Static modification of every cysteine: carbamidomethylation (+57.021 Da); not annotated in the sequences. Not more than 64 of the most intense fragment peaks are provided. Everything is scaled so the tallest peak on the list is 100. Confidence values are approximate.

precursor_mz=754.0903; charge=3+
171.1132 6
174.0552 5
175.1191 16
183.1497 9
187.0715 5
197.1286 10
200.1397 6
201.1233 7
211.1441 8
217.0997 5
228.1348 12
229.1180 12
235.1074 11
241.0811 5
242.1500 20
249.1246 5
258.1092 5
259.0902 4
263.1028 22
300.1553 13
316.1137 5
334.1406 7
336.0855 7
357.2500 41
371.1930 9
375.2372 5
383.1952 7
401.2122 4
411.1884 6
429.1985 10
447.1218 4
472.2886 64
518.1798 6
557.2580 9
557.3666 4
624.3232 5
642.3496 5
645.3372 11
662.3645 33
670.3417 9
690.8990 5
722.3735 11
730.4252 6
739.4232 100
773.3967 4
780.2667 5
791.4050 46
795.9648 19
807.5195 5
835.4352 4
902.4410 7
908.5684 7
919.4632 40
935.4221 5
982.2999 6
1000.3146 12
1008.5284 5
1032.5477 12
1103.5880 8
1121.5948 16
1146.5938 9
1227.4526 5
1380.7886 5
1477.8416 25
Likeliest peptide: AAVEEGIIPGGGSTLTHLSIPLK (good)
Monoisotopic mass: 2259.2474 Da | Precursor mass error: +0.7 ppm | Explained intensity: 35% | Cleavages seen: 8 of 22 | Protein match: Chaperonin GroEL, chloroplastic (groEL, D1J773) | Protein positions: 404-426 | Observed mass: 2259.249 Da | Residues the ladder does not order: A1-V3, E5-G6, G10-L18, S19-I20, P21-K23
Explained peaks:
- 242.15: b3
- 300.16: int(AVE)
- 316.11: int(EEG)
- 357.25: y3
- 371.19: b4
- 429.20: int(AVEE)
- 557.26: b6
- 557.37: y5
- 642.35: a7
- 670.34: b7
- 690.90: y14++
- 730.43: y15-H2O++
- 739.42: y15++
- 795.96: y16++
- 1380.79: y14
- 1477.84: y15

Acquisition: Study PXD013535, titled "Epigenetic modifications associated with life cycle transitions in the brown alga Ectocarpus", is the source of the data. The sample material stems from Ectocarpus siliculosus. Recorded for this sample: strain: Ec32; material: histones from isolated nuclei; extract: acid-extracted histones, SDS-PAGE gel band, protease digest. Proteolysis: trypsin. Mass spectrometer: Q Exactive HF-X. Fragmentation method: HCD.